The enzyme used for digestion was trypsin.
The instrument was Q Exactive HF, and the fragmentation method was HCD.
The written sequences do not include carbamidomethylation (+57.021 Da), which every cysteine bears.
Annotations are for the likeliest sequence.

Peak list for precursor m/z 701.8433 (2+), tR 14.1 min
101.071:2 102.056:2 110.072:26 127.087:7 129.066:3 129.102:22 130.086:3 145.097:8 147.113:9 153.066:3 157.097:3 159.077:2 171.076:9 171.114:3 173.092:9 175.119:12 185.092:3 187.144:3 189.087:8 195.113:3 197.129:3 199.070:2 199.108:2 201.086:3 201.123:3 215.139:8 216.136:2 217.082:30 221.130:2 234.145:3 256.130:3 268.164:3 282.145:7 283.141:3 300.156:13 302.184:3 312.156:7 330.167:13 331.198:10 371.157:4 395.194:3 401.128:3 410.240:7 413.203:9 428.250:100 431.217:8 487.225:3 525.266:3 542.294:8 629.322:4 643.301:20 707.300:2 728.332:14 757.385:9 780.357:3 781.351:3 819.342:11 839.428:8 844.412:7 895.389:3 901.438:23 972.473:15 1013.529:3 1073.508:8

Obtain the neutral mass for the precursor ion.
M = (m/z − 1.00728) × 2 = 1401.672 Da.

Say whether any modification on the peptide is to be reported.
Negative.

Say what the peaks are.
m/z 147.11: y1 +K
m/z 234.15: y2 +S
m/z 331.20: y3 +P
m/z 428.25: y4 +P
m/z 542.29: y5 +N
m/z 629.32: y6 +S
m/z 757.39: y8 +GA
m/z 844.41: y9 +S
m/z 901.44: y10 +G
m/z 972.47: y11 +A
m/z 217.08: b2 +TD
m/z 330.17: b3 +L
m/z 431.22: b4 +T
m/z 129.10: y1-H2O
m/z 130.09: y1-NH3
m/z 216.14: y2-H2O
m/z 410.24: y4-H2O
m/z 525.27: y5-NH3
m/z 199.07: b2-H2O
m/z 312.16: b3-H2O
m/z 413.20: b4-H2O
m/z 189.09: a2
m/z 101.07: AG-CO internal
m/z 129.07: AG internal
m/z 145.10: TA-CO internal
m/z 157.10: PS-CO internal
m/z 159.08: AS internal
m/z 173.09: TA internal
m/z 185.09: PS internal
m/z 187.14: LT-CO internal
m/z 195.11: PP internal
m/z 197.13: LT-H2O internal
m/z 215.14: LT internal
m/z 282.15: PPS internal

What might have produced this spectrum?
TDLTAGSGASNPPSK, very high, 99%

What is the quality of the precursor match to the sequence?
We calculate m/z 701.8441, so the error is -1.1 ppm.

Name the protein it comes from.
NAD(P)-binding protein (PHATRDRAFT_45918, B7FZ57), residues 219 to 233.

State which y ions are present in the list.
y1, y2, y3, y4, y5, y6, y8, y9, y10 and y11.